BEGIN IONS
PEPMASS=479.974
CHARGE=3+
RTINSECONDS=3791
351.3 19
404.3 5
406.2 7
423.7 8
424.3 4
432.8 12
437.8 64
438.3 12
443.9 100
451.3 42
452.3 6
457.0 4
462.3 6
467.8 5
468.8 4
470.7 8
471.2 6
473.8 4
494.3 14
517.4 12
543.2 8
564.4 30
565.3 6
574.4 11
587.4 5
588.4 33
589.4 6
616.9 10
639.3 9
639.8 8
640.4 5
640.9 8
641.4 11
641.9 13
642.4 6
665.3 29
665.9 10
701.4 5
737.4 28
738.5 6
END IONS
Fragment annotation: y1 451.3; y2 564.4; y3 701.4; y3^2 351.3; y4^2 432.8; b3 574.4; b4 737.4; b5^2 437.8; b6^2 494.3; y1 iso1 452.3; y2 iso1 565.3; b4 iso1 738.5
Hits:
- (+304.21)-GLVYHLK(+304.21), strong
Calculated monoisotopic mass: 1436.9001 Da | Matched intensity: 41% | Species: Streptomyces formicae | Observed mass: 1436.900 Da

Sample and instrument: Sample from Streptomyces formicae. For digestion, trypsin was used. Data were collected with CID fragmentation on Orbitrap Eclipse. MS2 resolution: low (0.5 m/z tolerance).